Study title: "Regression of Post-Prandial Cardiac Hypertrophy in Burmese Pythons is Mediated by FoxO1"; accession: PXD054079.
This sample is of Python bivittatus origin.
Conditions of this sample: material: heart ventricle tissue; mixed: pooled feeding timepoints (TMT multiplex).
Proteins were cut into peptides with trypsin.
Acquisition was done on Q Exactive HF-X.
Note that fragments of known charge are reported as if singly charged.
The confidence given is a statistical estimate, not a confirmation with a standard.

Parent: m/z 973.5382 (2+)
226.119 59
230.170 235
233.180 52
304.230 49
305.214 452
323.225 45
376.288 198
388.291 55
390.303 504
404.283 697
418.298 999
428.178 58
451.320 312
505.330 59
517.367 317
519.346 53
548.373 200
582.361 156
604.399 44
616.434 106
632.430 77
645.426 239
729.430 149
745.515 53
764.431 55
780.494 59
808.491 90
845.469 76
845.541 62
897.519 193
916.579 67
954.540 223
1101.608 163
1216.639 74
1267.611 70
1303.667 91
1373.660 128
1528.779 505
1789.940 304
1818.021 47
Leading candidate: [+304.2071]-IPQSDFGPAFMK[+304.2071] [high]
Chemical formula: C78[13C]14H142N16[15N]4O23S
Monoisotopic mass: 1945.0629 Da
Precursor mass error: -0.5 ppm
Protein: E3 SUMO-protein ligase RanBP2 (LOC103050703, A0A9F2QBW1)
Taxon: Python bivittatus
Neutral mass: 1945.062 Da
Peak identities:
mz,ion
418.298,b_1
1528.779,y_11
390.303,a_1
305.214,tag ion
451.320,y_1
954.540,y_6
897.519,y_5
1101.608,y_7
582.361,y_2
729.430,y_3
1303.667,y_9
845.469,b_5
1216.639,y_8
226.119,internal-PQ
428.178,internal-PQSD